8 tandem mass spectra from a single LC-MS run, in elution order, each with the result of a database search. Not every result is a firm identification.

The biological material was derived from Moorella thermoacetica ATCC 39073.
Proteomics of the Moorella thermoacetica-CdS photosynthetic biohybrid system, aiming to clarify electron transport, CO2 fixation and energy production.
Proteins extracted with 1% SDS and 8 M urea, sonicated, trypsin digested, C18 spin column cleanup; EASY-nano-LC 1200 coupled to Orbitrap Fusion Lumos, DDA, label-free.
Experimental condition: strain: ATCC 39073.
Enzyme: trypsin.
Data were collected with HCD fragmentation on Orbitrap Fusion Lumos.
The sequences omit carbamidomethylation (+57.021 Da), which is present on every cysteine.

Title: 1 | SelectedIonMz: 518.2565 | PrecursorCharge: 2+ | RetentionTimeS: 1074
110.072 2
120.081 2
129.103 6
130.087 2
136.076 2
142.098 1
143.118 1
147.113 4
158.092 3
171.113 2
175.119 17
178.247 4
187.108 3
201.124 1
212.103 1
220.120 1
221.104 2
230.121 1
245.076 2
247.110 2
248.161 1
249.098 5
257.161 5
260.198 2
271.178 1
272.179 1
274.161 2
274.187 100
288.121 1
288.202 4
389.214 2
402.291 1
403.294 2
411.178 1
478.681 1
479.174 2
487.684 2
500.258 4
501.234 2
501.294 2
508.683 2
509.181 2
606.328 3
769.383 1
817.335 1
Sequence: QHYPNFTK isolated at M+1
ID confidence: moderate
Fragment ions: 147.11 = y1, 248.16 = y2, 606.33 = y5, 769.38 = y6, 129.10 = y1-H2O, 130.09 = y1-NH3, 249.10 = b2-NH3, 411.18 = b3-H2O, 110.07 = Imm-H, 120.08 = Imm-F, 136.08 = Imm-Y

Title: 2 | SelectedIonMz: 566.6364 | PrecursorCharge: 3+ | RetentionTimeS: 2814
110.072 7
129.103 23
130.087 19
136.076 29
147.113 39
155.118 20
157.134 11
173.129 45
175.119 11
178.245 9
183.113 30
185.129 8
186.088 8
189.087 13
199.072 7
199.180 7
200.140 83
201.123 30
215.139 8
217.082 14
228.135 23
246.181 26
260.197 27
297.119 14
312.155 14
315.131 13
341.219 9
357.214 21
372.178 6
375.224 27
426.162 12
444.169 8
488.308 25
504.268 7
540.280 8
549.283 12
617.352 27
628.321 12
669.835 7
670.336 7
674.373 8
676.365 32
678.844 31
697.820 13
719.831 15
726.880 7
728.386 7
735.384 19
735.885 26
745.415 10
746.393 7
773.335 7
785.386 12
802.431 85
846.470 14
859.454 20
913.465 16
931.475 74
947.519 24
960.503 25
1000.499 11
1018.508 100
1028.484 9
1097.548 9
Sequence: NLITSAHTGQGIDELK isolated at M+1
ID confidence: very high
Modifications: none; Elemental formula: C72H121N21O26; Calculated mass: 1695.8792 Da
Fragment ions: 147.11 = y1, 260.20 = y2, 504.27 = y4, 617.35 = y5, 674.37 = y6, 802.43 = y7, 859.45 = y8, 960.50 = y9, 549.28 = y10++, 628.32 = y12++, 678.84 = y13++, 735.38 = y14++, 228.14 = b2, 341.22 = b3, 129.10 = y1-H2O, 130.09 = y1-NH3, 540.28 = y10-H2O++, 669.84 = y13-H2O++, 200.14 = a2, 110.07 = Imm-H, 670.34 = y13-H2O++ isotope, 735.89 = y14++ isotope

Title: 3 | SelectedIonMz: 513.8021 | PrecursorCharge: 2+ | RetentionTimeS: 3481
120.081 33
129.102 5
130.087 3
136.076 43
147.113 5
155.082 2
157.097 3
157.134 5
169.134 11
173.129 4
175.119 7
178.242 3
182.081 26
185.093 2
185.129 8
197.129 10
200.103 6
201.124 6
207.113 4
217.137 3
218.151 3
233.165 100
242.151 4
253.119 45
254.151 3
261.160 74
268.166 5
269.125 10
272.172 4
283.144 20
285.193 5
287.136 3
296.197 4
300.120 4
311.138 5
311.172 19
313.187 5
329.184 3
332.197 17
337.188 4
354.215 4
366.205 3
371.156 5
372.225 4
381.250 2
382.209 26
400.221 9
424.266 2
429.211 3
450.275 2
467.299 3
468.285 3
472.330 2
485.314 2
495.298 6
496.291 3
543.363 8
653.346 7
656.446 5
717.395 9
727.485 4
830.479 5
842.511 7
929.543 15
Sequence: PSDAIALALR
ID confidence: high
Modifications: none; Elemental formula: C45H79N13O14; Calculated mass: 1025.5869 Da
Fragment ions: 175.12 = y1, 472.33 = y4, 543.36 = y5, 656.45 = y6, 727.49 = y7, 842.51 = y8, 929.54 = y9, 185.09 = b2, 300.12 = b3, 371.16 = b4, 157.10 = a2

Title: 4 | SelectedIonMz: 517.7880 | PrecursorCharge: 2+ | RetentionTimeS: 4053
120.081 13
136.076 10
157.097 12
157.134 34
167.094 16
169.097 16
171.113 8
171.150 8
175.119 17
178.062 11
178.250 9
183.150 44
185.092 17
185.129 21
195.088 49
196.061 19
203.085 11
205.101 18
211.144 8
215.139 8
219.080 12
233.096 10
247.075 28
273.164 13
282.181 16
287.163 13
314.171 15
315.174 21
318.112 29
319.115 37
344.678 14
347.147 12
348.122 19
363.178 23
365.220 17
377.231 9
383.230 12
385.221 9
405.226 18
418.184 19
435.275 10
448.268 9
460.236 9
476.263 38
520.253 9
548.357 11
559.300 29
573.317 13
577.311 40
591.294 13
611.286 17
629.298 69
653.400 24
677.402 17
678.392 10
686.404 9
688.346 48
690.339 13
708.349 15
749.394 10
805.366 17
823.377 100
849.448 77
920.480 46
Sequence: LAGDEILFR isolated at M+1
ID confidence: very high
Modifications: none; Elemental formula: C47H76N12O14; Calculated mass: 1032.5604 Da
Fragment ions: 175.12 = y1, 435.28 = y3, 548.36 = y4, 677.40 = y5, 849.45 = y7, 920.48 = y8, 185.13 = b2, 157.13 = a2, 120.08 = Imm-F

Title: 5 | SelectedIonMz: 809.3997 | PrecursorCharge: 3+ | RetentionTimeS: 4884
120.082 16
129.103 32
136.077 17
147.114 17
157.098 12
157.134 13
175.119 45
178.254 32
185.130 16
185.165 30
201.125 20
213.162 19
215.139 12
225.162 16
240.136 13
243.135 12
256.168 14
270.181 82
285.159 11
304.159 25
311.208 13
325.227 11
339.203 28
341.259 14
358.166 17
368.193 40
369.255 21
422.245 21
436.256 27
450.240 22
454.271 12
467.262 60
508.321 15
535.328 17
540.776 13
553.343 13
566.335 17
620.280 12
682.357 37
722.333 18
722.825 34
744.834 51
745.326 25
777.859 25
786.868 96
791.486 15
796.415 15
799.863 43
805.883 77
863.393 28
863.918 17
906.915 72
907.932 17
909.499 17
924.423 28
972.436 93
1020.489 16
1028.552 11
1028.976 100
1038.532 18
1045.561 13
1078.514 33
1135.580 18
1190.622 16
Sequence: GVLVLMSDSTNVERPGFTMSER isolated at M+1
ID confidence: very high
Modifications: none; Elemental formula: C102H169N29O35S2; Calculated mass: 2424.1777 Da
Fragment ions: 175.12 = y1, 304.16 = y2, 924.42 = y8, 540.78 = y9++, 805.88 = y14++, 863.39 = y15++, 906.92 = y16++, 972.44 = y17++, 1028.98 = y18++, 1078.51 = y19++, 157.10 = b2, 270.18 = b3, 369.26 = b4, 129.10 = a2, 120.08 = Imm-F

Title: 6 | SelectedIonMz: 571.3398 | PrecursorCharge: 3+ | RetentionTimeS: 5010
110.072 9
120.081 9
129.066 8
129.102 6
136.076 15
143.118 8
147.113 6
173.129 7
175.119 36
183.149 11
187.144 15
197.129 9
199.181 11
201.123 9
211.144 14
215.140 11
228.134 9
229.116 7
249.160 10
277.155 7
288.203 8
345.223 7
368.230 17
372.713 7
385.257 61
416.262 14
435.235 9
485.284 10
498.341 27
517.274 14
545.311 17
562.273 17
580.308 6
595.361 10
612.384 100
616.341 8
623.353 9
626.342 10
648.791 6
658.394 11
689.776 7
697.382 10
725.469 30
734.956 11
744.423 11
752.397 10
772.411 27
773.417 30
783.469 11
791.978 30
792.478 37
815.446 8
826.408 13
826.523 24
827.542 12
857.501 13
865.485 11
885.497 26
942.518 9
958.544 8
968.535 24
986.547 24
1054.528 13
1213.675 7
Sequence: GANYRPLLTLNLPIR isolated at M+1
ID confidence: very high
Modifications: none; Elemental formula: C78H131N23O20; Calculated mass: 1709.9941 Da
Fragment ions: 175.12 = y1, 288.20 = y2, 385.26 = y3, 498.34 = y4, 612.38 = y5, 725.47 = y6, 826.52 = y7, 734.96 = y12++, 791.98 = y13++, 129.07 = b2, 562.27 = b5, 772.41 = b7, 885.50 = b8, 986.55 = b9, 1213.68 = b11, 368.23 = y3-NH3, 595.36 = y5-NH3, 783.47 = y13-NH3++, 968.54 = b9-H2O, 857.50 = a8, 958.54 = a9, 183.15 = internal PL-CO, 187.14 = internal LT-CO, 197.13 = internal LT-H2O, 211.14 = internal PL, 215.14 = internal LT, 228.13 = internal LN, 136.08 = Imm-Y, 773.42 = b7 isotope, 792.48 = y13++ isotope

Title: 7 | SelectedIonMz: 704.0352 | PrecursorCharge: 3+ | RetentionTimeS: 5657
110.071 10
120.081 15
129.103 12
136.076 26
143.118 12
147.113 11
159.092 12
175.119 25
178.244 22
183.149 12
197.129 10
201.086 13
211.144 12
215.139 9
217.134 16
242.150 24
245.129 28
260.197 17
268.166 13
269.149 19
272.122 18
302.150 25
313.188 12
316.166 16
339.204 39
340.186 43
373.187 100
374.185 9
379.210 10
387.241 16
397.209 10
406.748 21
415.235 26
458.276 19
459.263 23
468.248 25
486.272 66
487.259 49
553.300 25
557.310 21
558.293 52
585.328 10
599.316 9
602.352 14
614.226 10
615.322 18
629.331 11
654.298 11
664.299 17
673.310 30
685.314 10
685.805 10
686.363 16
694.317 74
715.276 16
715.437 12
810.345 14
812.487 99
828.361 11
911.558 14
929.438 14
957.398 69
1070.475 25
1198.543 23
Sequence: DTMEHTLELQVPLQVDLK isolated at M+1
ID confidence: very high
Modifications: none; Elemental formula: C92H153N23O31S; Calculated mass: 2108.0824 Da
Fragment ions: 147.11 = y1, 260.20 = y2, 602.35 = y5, 715.44 = y6, 812.49 = y7, 406.75 = y7++, 911.56 = y8, 614.23 = b5, 715.28 = b6, 828.36 = b7, 957.40 = b8, 1070.48 = b9, 1198.54 = b10, 129.10 = y1-H2O, 585.33 = y5-NH3, 810.35 = b7-H2O, 339.20 = internal PLQ, 553.30 = internal PLQVD, 110.07 = Imm-H

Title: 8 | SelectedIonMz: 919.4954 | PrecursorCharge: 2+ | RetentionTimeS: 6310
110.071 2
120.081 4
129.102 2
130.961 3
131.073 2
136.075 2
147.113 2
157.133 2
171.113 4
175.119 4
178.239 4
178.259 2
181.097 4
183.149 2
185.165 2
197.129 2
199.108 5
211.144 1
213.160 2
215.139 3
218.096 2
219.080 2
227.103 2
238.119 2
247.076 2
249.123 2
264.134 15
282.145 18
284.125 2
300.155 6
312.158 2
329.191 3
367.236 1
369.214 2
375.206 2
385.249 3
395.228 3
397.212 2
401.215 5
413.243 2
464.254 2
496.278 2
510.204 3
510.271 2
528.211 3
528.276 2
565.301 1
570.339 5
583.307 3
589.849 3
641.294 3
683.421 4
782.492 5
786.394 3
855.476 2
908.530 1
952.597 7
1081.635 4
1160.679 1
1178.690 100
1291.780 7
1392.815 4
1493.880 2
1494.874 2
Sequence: DMPTTLPEGLVIGAIGPR isolated at M+1
ID confidence: very high
Modifications: none; Elemental formula: C81H137N21O25S; Calculated mass: 1835.9815 Da
Fragment ions: 175.12 = y1, 329.19 = y3, 570.34 = y6, 683.42 = y7, 782.49 = y8, 952.60 = y10, 1081.64 = y11, 1178.69 = y12, 589.85 = y12++, 1291.78 = y13, 1392.82 = y14, 1493.88 = y15, 247.08 = b2, 1160.68 = y12-H2O, 528.21 = b5-H2O, 641.29 = b6-H2O, 219.08 = a2, 171.11 = internal GL, 181.10 = internal PT-H2O, 183.15 = internal LP-CO, 185.17 = internal LV-CO, 197.13 = internal TL-H2O, 199.11 = internal PT, 211.14 = internal LP, 213.16 = internal LV, 215.14 = internal TL, 227.10 = internal PE, 282.15 = internal PTT-H2O, 284.13 = internal PEG, 300.16 = internal PTT, 397.21 = internal LPEG, 413.24 = internal PTTL, 496.28 = internal PEGLV, 1494.87 = y15 isotope